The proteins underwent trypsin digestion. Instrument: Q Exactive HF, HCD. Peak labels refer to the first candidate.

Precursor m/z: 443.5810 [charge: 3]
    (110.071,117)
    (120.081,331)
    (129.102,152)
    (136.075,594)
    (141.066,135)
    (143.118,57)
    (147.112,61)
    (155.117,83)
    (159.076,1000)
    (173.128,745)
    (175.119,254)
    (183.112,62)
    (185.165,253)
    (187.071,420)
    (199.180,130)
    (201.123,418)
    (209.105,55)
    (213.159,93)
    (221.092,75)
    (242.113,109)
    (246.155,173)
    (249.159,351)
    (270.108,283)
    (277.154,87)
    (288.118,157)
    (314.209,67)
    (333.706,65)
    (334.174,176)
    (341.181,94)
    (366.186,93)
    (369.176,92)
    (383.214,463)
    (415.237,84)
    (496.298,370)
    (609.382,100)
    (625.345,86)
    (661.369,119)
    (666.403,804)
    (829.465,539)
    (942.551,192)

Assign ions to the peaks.
159.076 (a2), 666.403 (y6), 173.128 (internal TV-CO), 136.075 (imm Y), 829.465 (y7), 383.214 (y3), 187.071 (b2), 201.123 (internal TV), 496.298 (y4), 249.159 (internal LY-CO), 270.108 (b3-H2O), 175.119 (y1), 185.165 (internal VL-CO), 942.551 (y8), 334.174 (internal LYG), 246.155 (y2), 288.118 (b3), 110.071 (imm H), 609.382 (y5), 366.186 (y3-NH3), 213.159 (internal VL), 369.176 (b4-H2O), 277.154 (internal LY), 415.237 (y7^2+), 221.092 (internal YG), 314.209 (internal TVL), 333.706 (y6^2+), 183.112 (internal TV-H2O), 209.105 (internal HA)

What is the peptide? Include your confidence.
- DATVLYGLIHAR 0.99

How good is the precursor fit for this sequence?
Compared with the calculated m/z (443.5822), the error amounts to -2.8 ppm.

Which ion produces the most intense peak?
The identity of the m/z 159.076 peak is a2: the first 2 residues (DA), charge 1+, minus CO.